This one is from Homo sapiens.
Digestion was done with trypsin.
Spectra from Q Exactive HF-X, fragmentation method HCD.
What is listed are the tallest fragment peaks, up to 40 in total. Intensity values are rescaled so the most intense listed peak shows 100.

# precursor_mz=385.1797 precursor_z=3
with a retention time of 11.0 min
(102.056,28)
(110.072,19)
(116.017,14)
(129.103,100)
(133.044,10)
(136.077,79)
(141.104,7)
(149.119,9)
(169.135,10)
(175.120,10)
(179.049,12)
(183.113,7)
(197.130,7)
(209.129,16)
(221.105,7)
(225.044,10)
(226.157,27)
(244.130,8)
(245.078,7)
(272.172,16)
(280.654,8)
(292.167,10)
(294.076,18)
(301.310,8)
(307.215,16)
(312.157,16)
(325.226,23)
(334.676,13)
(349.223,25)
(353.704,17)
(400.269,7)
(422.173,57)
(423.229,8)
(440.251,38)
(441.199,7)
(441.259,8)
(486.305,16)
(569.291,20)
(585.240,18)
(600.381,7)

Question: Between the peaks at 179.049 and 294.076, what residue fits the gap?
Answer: Subtraction gives 115.027, which matches the residue mass of aspartate (D) (115.027).

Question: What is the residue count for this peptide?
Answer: It has 9 residues.

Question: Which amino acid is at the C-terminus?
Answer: Residue: cysteine (C).

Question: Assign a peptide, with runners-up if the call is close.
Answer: KPVDEYKDC[+57.0215]
Est. probability: 99%

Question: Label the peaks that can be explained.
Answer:
179.049 y1+
294.076 y2+
422.173 y3+
585.240 y4+
226.157 b2+
325.226 b3+
440.251 b4+
569.291 b5+
209.129 b2-NH3+
307.215 b3-H2O+
423.229 b4-NH3+
169.135 int PV-CO
197.130 int PV
244.130 int KD
245.078 int DE
292.167 int YK
312.157 int PVD
441.199 int PVDE
102.056 E immonium
133.044 C(cam) immonium
136.077 Y immonium

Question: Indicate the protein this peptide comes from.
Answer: Serotransferrin (TF, P02787), residues 252 to 260.

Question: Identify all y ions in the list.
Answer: y1, y2, y3 and y4.